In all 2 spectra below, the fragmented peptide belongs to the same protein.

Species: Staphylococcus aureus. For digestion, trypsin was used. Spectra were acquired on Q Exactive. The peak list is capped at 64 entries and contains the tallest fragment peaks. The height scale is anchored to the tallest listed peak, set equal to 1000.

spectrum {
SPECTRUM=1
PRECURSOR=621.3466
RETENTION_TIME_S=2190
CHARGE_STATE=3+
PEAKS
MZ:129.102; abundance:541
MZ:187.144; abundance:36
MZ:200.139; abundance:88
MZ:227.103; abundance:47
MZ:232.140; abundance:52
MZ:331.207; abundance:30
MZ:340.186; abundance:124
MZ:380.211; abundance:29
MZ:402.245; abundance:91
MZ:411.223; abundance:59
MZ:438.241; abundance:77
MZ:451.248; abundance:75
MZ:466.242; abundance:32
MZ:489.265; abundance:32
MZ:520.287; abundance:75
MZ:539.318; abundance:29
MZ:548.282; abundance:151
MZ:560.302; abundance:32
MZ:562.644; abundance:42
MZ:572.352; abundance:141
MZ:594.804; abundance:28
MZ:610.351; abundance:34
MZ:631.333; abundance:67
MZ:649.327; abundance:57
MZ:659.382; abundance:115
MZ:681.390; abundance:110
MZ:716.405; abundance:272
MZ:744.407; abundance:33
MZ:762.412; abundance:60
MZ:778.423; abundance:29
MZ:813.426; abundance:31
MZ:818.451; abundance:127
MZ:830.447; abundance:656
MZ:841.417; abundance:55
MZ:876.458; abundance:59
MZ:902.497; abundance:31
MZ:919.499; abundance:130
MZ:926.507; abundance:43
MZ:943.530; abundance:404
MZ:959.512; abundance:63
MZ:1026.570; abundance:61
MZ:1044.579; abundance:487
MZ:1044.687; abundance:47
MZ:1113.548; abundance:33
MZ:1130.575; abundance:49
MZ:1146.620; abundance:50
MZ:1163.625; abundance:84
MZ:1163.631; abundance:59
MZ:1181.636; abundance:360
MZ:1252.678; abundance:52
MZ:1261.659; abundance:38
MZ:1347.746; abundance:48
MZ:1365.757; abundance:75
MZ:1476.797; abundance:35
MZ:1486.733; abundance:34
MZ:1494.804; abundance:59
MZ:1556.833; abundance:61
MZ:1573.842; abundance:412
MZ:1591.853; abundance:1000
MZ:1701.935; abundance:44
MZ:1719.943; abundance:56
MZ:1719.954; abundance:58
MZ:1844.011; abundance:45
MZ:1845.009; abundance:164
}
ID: AAKPELAHTLNGSGLAVGR, high, 99%
Fragment assignments: 1591.853 -> y16, 830.447 -> y9, 1044.579 -> y11, 1573.842 -> y16-H2O, 943.530 -> y10, 1181.636 -> y12, 716.405 -> y8, 548.282 -> int. PELAH, 572.352 -> y6, 919.499 -> b9, 818.451 -> b8, 340.186 -> int. PEL, 659.382 -> y7, 681.390 -> b7, 402.245 -> y4, 200.139 -> int. AK, 1163.625 -> y12-H2O, 1365.757 -> y14, 451.248 -> b9-H2O++, 1026.570 -> y11-H2O, 411.223 -> int. PELA, 1494.804 -> y15, 1719.954 -> y17, 649.327 -> int. PELAHT, 232.140 -> y2, 1252.678 -> y13, 1146.620 -> b11, 1347.746 -> y14-H2O, 227.103 -> int. PE, 1701.935 -> y17-H2O, 926.507 -> y10-NH3, 1476.797 -> y15-H2O, 610.351 -> b6, 466.242 -> int. HTLN, 813.426 -> y9-NH3, 331.207 -> y3

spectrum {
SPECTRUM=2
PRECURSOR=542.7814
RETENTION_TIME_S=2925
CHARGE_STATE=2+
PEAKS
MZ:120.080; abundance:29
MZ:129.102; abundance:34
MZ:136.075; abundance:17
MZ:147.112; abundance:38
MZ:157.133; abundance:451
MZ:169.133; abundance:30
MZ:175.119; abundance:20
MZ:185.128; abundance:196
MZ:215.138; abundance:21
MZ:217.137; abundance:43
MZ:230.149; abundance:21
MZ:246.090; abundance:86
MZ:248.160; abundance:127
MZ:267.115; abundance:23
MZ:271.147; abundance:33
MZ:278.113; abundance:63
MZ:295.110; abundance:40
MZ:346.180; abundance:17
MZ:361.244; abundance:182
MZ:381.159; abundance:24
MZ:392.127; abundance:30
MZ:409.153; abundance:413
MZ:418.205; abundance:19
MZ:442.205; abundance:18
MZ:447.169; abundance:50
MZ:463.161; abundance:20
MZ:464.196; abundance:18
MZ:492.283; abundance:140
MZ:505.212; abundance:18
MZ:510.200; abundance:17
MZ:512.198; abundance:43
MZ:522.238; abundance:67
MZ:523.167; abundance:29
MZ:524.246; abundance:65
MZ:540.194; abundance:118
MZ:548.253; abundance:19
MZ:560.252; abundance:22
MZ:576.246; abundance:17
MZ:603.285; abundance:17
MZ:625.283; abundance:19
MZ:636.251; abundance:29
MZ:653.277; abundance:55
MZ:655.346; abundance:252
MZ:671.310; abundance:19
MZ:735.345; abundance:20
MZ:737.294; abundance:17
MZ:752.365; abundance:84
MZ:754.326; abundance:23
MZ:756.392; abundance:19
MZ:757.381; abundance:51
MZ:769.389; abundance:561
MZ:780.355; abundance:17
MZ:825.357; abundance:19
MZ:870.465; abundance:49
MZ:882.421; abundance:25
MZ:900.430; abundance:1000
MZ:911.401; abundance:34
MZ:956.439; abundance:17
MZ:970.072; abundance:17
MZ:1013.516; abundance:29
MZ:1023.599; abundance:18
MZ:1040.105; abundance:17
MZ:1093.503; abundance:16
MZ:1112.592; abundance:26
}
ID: ALMNYMITK, high, 99%
Fragment assignments: 900.430 -> y7, 769.389 -> y6, 157.133 -> a2, 409.153 -> int. MNY, 655.346 -> y5, 185.128 -> b2, 361.244 -> y3, 492.283 -> y4, 248.160 -> y2, 540.194 -> int. MNYM, 246.090 -> int. MN, 752.365 -> y6-NH3, 522.238 -> int. LMNY, 278.113 -> int. NY, 295.110 -> int. YM, 147.112 -> y1, 129.102 -> y1-H2O, 1013.516 -> y8, 882.421 -> y7-H2O, 267.115 -> int. YM-CO, 215.138 -> int. IT, 230.149 -> y2-H2O, 442.205 -> y7-NH3++, 136.075 -> Imm-Y, 576.246 -> b5-NH3, 346.180 -> int. MIT

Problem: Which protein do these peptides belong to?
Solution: Serine--tRNA ligase (serS, P61083).

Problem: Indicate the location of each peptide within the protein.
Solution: ALMNYMITK (176-184), AAKPELAHTLNGSGLAVGR (373-391).

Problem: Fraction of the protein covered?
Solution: Coverage by residue: 28 of 428 (7%).